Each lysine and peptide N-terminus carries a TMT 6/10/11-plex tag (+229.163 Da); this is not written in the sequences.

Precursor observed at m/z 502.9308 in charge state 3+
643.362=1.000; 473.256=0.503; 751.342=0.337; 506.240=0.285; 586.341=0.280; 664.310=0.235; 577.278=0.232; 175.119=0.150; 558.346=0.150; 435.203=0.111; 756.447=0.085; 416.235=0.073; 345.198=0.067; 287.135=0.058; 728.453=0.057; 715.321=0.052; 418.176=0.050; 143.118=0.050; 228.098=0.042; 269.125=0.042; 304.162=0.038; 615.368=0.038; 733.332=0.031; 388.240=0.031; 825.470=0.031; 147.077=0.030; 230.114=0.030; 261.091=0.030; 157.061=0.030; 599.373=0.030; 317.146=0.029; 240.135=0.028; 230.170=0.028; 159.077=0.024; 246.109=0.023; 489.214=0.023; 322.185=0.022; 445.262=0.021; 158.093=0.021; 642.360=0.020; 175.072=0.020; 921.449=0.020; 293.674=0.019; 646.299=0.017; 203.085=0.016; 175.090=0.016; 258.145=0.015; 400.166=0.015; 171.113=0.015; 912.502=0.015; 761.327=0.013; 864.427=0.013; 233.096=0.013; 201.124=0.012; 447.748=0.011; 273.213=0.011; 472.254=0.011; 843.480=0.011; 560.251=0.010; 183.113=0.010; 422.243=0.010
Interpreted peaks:
175.119,y1
304.162,y2
435.203,y3
506.240,y4
577.278,y5
664.310,y6
751.342,y7
864.427,y8
921.449,y9
345.198,b1
416.235,b2
473.256,b3
586.341,b4
643.362,b5
756.447,b6
843.480,b7
158.093,y1-NH3
287.135,y2-NH3
418.176,y3-NH3
489.214,y4-NH3
560.251,y5-NH3
646.299,y6-H2O
733.332,y7-H2O
825.470,b7-H2O
912.502,b8-H2O
388.240,a2
445.262,a3
558.346,a4
615.368,a5
728.453,a6
143.118,int. GL-CO
147.077,int. SS-CO
157.061,int. SS-H2O
159.077,int. SA
171.113,int. GL
175.072,int. SS
175.090,int. AM-CO
183.113,int. LS-H2O
201.124,int. LS
203.085,int. AM
228.098,int. SSA-H2O
230.114,int. SAA
233.096,int. ME-CO
240.135,int. GLS-H2O
246.109,int. SSA
258.145,int. GLS
261.091,int. ME
317.146,int. SSAA
230.170,tag ion
Best candidate: DAGLGLSSAAMER (confidence 99%)
Calculated mass: 1505.7711 Da; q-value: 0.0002; Precursor neutral mass: 1505.771 Da; Order not fixed by the main ion series: none

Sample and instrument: The origin of the sample is Drosophila melanogaster. Conditions of this sample: run type: fraction series; strain: w1118; material: thorax (skeletal muscle), male; mixed conditions: age 1 week and 8 weeks; fraction: 12. Proteins were proteolysed with trypsin. Instrument = Orbitrap Fusion; fragmentation = HCD.